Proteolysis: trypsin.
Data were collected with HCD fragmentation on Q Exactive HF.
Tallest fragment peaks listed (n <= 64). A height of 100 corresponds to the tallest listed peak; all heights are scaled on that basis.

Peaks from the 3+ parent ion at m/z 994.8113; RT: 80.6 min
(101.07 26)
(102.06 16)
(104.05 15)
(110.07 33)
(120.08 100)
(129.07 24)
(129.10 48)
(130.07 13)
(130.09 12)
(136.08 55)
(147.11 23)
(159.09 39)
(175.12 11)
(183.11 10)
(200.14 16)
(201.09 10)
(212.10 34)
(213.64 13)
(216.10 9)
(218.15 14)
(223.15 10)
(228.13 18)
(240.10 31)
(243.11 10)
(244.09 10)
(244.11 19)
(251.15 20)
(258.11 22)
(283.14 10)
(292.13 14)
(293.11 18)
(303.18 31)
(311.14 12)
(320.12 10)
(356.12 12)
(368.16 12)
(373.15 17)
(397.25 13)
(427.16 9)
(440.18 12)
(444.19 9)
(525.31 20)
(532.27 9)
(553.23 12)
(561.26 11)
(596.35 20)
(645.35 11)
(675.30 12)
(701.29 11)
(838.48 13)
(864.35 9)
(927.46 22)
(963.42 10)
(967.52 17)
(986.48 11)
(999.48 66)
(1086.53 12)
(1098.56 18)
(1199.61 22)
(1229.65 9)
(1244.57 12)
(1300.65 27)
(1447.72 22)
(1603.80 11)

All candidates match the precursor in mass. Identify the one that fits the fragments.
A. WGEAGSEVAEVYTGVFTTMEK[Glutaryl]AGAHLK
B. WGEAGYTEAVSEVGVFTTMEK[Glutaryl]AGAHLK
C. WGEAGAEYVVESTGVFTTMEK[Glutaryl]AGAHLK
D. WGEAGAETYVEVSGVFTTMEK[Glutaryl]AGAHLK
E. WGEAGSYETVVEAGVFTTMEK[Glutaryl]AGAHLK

C, namely WGEAGAEYVVESTGVFTTMEK[Glutaryl]AGAHLK.

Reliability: fairly high
Annotated peaks: 101.07 is internal-AG-CO | 102.06 is imm. E | 104.05 is imm. M | 110.07 is imm. H | 120.08 is imm. F | 129.07 is internal-AG | 129.10 is y1-H2O | 130.09 is y1-NH3 | 136.08 is imm. Y | 147.11 is y1 | 159.09 is imm. W | 201.09 is internal-EA | 223.15 is internal-HL-CO | 240.10 is internal-GEA-H2O | 244.11 is b2 | 251.15 is internal-HL | 258.11 is internal-GEA | 293.11 is internal-EY | 373.15 is b3 | 397.25 is y3 | 444.19 is b4 | 525.31 is y5 | 596.35 is y6 | 701.29 is b7 | 838.48 is y7 | 864.35 is b8 | 963.42 is b9 | 967.52 is y8 | 1098.56 is y9 | 1199.61 is y10 | 1300.65 is y11 | 1447.72 is y12 | 1603.80 is y14